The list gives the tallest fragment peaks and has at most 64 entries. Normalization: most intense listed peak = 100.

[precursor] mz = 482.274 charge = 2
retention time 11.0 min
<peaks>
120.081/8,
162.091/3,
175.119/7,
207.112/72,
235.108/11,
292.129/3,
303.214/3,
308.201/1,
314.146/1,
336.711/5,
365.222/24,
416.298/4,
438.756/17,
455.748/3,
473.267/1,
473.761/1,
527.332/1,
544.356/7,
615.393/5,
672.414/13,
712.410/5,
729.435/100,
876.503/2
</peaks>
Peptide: SFGGAQLKR
Conf.: 99%
Molecular formula: C42H70N14O12; Calculated monoisotopic mass: 962.5298 Da; Explained intensity: 98%; Backbone bonds with an ion: 8 of 8; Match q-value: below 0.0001; Protein's organism: Akkermansia muciniphila
Peaks accounted for: {"y1": 175.12, "y2": 303.21, "y3": 416.30, "y4": 544.36, "y5": 615.39, "y5++": 308.20, "y6": 672.41, "y6++": 336.71, "y7": 729.44, "y7++": 365.22, "y8": 876.50, "y8++": 438.76, "b2": 235.11, "b3": 292.13, "y4-NH3": 527.33, "y7-NH3": 712.41, "a2": 207.11, "precursor-H2O++": 473.27, "precursor-NH3++": 473.76, "internal GGAQ": 314.15, "F immonium": 120.08}

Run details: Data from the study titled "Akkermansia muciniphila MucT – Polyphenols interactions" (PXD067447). Sample organism: Akkermansia muciniphila ATCC BAA-835. The sample: strain: MucT (ATCC BAA-835); material: cells; medium: basal medium; treatment: vehicle control; time: 12 h. The peptides result from digestion with trypsin. Data were collected with HCD fragmentation on Orbitrap Exploris 480.